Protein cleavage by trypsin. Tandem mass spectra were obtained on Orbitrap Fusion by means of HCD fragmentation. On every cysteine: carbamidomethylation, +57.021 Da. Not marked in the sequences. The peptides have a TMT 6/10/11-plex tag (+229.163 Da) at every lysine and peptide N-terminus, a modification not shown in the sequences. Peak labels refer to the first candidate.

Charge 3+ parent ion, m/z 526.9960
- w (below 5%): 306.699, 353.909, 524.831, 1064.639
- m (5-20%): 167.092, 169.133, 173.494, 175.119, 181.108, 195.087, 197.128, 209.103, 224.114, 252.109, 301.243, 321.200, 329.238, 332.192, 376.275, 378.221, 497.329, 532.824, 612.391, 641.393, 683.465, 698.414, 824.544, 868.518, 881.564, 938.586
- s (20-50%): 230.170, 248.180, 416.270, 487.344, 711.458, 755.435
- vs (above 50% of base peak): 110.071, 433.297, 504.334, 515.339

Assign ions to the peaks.
376.275 -> y1, 433.297 -> y2, 504.334 -> y3, 641.393 -> y4, 321.200 -> y4^2, 698.414 -> y5, 755.435 -> y6, 378.221 -> y6^2, 868.518 -> y7, 1064.639 -> y9, 532.824 -> y9^2, 329.238 -> b1, 416.270 -> b2, 515.339 -> b3, 612.391 -> b4, 711.458 -> b5, 824.544 -> b6, 881.564 -> b7, 938.586 -> b8, 497.329 -> b3-H2O, 301.243 -> a1, 487.344 -> a3, 683.465 -> a5, 167.092 -> internal GH-CO, 169.133 -> internal VP-CO, 181.108 -> internal HA-CO, 195.087 -> internal GH, 197.128 -> internal VP, 209.103 -> internal HA, 252.109 -> internal GGH, 110.071 -> immonium H, 230.170 -> whole tag

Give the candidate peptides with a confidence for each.
VSVPVIGGHAGK
Confidence in the match: 0.99
Competing matches: none in contention

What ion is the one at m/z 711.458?
The ion b5 gives the peak at m/z 711.458; it corresponds to the first 5 residues (VSVPV), charge 1+.